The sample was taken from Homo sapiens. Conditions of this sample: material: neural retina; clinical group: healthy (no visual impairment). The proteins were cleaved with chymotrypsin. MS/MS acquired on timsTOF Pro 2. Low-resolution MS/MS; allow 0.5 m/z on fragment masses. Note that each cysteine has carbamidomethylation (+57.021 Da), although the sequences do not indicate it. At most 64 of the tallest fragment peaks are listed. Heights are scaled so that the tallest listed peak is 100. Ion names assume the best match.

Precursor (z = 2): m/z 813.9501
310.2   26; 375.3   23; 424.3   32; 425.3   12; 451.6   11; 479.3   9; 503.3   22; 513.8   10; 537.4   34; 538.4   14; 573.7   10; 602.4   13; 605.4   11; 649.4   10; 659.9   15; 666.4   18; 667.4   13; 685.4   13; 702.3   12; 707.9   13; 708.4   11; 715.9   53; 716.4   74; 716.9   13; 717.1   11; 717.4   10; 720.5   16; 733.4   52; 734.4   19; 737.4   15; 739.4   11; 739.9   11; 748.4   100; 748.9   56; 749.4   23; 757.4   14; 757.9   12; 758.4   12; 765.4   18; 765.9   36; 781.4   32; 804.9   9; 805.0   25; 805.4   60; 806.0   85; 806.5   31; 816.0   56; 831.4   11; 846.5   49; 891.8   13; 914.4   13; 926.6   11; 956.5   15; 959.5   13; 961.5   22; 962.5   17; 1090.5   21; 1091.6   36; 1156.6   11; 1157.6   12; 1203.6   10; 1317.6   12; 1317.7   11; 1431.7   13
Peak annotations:
| m/z | ion |
|---|---|
| 310.2 | b3 |
| 375.3 | y3 |
| 424.3 | b4 |
| 425.3 | b4 M+1 |
| 503.3 | y4 |
| 537.4 | b5 |
| 538.4 | b5 M+1 |
| 602.4 | y10++ |
| 649.4 | b6-NH3 |
| 666.4 | b6 |
| 715.9 | y12++ |
| 733.4 | y6 |
| 734.4 | y6 M+1 |
| 748.4 | b13++ |
| 765.4 | y13++ |
| 781.4 | b7 |
| 805.0 | precursor-H2O++ |
| 846.5 | y7 |
| 961.5 | y8 |
| 1090.5 | y9 |
| 1203.6 | y10 |
| 1317.6 | y11 |
First choice: PVINIEDLTEKDKL
Conf.: 0.99
PTMs: none
Formula: C72H123N17O25
Theoretical neutral mass: 1625.8876 Da
Explained intensity: 42%
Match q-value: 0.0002
Protein: Guanine nucleotide-binding protein G(T) subunit gamma-T1 (GNGT1, P63211)
Position in protein: 2-15
Taxon: Homo sapiens
Neutral mass: 1625.886 Da